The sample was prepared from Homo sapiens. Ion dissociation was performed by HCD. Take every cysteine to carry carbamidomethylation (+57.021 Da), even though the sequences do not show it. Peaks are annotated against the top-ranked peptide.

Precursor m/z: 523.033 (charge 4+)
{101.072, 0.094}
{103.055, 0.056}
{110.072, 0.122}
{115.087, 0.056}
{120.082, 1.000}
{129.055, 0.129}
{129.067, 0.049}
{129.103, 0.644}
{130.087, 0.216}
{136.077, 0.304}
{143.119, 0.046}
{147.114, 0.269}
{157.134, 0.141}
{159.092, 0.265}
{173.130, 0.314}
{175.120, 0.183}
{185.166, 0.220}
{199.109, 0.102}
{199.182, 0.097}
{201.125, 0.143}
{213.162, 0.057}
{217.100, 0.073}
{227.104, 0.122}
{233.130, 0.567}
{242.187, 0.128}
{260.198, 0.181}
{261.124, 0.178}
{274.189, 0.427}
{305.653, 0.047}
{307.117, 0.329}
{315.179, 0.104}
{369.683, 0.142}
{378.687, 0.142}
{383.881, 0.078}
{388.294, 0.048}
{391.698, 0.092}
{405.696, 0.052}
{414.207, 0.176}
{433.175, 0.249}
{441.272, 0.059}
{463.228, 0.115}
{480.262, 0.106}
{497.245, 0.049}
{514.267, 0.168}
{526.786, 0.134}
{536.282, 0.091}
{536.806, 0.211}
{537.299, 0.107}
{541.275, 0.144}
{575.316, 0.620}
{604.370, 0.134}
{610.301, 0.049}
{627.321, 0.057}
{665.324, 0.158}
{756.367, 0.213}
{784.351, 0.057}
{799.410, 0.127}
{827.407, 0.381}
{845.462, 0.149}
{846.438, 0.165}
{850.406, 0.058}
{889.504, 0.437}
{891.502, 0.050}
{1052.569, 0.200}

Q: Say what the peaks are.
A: 147.114: y1, 388.294: y3, 604.370: y5, 889.504: y8, 1052.569: y9, 526.786: y9++, 575.316: y10++, 383.881: y10+++, 315.179: b3, 541.275: b5, 756.367: b7, 378.687: b7++, 827.407: b8, 414.207: b8++, 129.103: y1-H2O, 130.087: y1-NH3, 610.301: b6-H2O, 305.653: b6-H2O++, 369.683: b7-H2O++, 405.696: b8-NH3++, 799.410: a8, 433.175: int(PYGD), 101.072: Imm-Q, 136.077: Imm-Y

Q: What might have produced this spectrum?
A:
  ASRPESQALPYGDISELKK: 0.98

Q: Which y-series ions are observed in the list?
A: y1, y3, y5, y8, y9 and y10.